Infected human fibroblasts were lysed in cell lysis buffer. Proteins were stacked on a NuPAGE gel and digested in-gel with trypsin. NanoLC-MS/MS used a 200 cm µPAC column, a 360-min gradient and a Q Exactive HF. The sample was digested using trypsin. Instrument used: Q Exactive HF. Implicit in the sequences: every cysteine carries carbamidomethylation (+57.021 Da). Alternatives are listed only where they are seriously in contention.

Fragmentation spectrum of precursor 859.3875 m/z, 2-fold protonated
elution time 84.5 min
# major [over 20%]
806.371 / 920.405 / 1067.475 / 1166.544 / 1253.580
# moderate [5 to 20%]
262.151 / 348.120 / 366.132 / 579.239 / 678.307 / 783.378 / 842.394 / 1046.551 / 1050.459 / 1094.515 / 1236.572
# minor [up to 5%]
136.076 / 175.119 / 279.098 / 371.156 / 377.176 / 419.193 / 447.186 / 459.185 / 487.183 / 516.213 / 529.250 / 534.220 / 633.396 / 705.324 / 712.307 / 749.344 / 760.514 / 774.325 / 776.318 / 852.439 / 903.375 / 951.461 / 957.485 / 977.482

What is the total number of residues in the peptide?
The peptide has 16 residues.

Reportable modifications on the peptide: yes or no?
Nope.

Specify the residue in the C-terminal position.
R, that is, arginine.

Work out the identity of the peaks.
175.119: y1 +R | 262.151: y2 +S | 377.176: y3 +D | 579.239: y5 +SD | 678.307: y6 +V | 749.344: y7 +A | 806.371: y8 +G | 920.405: y9 +N | 1067.475: y10 +F | 1166.544: y11 +V | 1253.580: y12 +S | 279.098: b2 +YD | 366.132: b3 +S | 903.375: y9-NH3 | 1050.459: y10-NH3 | 348.120: b3-H2O | 447.186: b4-H2O | 534.220: b5-H2O | 136.076: immonium Y

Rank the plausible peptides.
YDSVSVFNGAVSDDSR, probability 99%

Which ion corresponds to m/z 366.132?
Identity of m/z 366.132: b3 - the first 3 residues (YDS), charge 1+.

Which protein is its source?
Procollagen C-endopeptidase enhancer 1 (PCOLCE, Q15113, Homo sapiens), residues 215 to 230.

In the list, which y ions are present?
y1, y2, y3, y5, y6, y7, y8, y9, y10, y11 and y12.